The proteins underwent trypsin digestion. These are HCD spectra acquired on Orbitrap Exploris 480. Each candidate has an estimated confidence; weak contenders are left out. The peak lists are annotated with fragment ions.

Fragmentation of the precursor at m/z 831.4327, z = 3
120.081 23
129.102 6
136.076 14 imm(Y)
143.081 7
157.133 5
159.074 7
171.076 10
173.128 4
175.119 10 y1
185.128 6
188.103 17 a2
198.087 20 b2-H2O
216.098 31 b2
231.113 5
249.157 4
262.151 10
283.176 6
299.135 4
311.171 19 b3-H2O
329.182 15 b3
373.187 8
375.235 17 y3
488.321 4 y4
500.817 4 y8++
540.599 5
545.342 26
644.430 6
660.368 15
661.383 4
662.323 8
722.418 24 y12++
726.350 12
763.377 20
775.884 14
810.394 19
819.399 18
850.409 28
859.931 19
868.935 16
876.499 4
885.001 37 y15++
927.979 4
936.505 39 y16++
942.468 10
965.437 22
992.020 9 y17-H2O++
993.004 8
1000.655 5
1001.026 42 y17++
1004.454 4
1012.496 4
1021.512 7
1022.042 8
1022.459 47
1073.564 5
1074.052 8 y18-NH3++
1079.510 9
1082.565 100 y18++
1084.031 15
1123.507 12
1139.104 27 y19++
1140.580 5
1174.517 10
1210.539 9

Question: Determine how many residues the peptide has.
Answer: 21 residues.

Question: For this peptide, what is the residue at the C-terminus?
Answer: Arginine, written R.

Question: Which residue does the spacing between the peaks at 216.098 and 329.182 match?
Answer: Here the gap is 113.084, a match for leucine or isoleucine (L/I) with its residue mass of 113.084.

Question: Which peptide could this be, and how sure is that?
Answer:
#1 NTIYECPLDLSQDKIDRIVTR [99%]
Further peaks fit a co-eluting peptide: IAEAEHEKGNPFQVSVFTGASTGDSCDGILSR, charge 4, m/z 831.40; its peaks: 185.13 (b2), 262.15 (y2), 545.34 (y5), 660.37 (y6), 763.38 (y7), 850.41 (y8), 965.44 (y9), 1022.46 (y10), 1079.51 (b10), 1123.51 (y11), 1210.54 (y12)